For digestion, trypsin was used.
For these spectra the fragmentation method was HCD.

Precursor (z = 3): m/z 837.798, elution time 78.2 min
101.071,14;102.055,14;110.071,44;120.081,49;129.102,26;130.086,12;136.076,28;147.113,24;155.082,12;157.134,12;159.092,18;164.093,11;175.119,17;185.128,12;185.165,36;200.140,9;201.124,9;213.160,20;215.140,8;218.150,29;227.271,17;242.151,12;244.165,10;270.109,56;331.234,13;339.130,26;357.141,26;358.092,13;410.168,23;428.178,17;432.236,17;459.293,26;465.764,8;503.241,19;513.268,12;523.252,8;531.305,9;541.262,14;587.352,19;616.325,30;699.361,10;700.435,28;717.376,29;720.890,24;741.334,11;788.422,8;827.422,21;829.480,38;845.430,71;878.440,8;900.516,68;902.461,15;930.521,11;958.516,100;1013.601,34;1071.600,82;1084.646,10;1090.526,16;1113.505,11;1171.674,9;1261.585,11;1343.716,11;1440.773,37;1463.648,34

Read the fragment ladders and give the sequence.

The neutral mass of the precursor (m/z 837.798, 3+) is 2510.372 Da.

y series | from C-terminus | start H2O + H+ (19.018):
y1 147.113: +128.095 = K
y2 218.150: +71.037 = A
y3 331.234: +113.084 = L/I
y ion 459.293: +128.059 = a gap consistent with Q, or A + G
y ion 587.352: +128.059 = Q
y ion 700.435: +113.083 = L/I
y ion 829.480: +129.045 = E
y ion 900.516: +71.036 = A
y ion 1013.601: +113.085 = L/I
y ion 1084.646: +71.045 = A
y ion 1171.674: +87.028 = S
y ion 1343.716: +172.042 = a gap consistent with D + G
y ion 1440.773: +97.057 = P
From the last y ion to the intact peptide (MH+): 1070.61 = a gap (residues unknown)

Here is the b series, read from the N-terminus and starting from a proton (1.007):
b ion 503.241: +502.234 = a gap (residues unknown)
b ion 616.325: +113.084 = L/I
b ion 717.376: +101.051 = T
b ion 845.430: +128.054 = Q
b ion 958.516: +113.086 = L/I
b ion 1071.600: +113.084 = L/I

Result: [gap 502.234]LTQLLP[gap 172.042]SALAELQ[gap 128.059]LAK, incomplete where a mass is shown. Mass does not tell L from I, so L stands for either.

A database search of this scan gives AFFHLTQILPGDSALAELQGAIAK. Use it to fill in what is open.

AFFH accounts for the 502.234 gap (calc. 502.233).
GD accounts for the 172.042 gap (calc. 172.048).
GA accounts for the 128.059 gap (calc. 128.059).
Calculated mass 2510.353 Da; observed 2510.372 Da.

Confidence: 0.90
Annotated peaks: 101.071 = immonium Q; 102.055 = immonium E; 110.071 = immonium H; 120.081 = immonium F; 129.102 = y1-18; 130.086 = y1-17; 147.113 = y1; 155.082 = internal PG; 157.134 = internal AL-28; 185.128 = internal AL; 200.140 = y2-18; 201.124 = y2-17; 215.140 = internal LT; 218.150 = y2; 242.151 = internal QI; 270.109 = internal PGD; 331.234 = y3; 357.141 = internal PGDS; 428.178 = internal PGDSA; 459.293 = y5; 503.241 = b4; 541.262 = internal PGDSAL; 587.352 = y6; 616.325 = b5; 699.361 = b6-18; 700.435 = y7; 717.376 = b6; 720.890 = y15^2+; 827.422 = b7-18; 829.480 = y8; 845.430 = b7; 900.516 = y9; 930.521 = a8; 958.516 = b8; 1013.601 = y10; 1071.600 = b9; 1084.646 = y11; 1171.674 = y12; 1343.716 = y14; 1440.773 = y15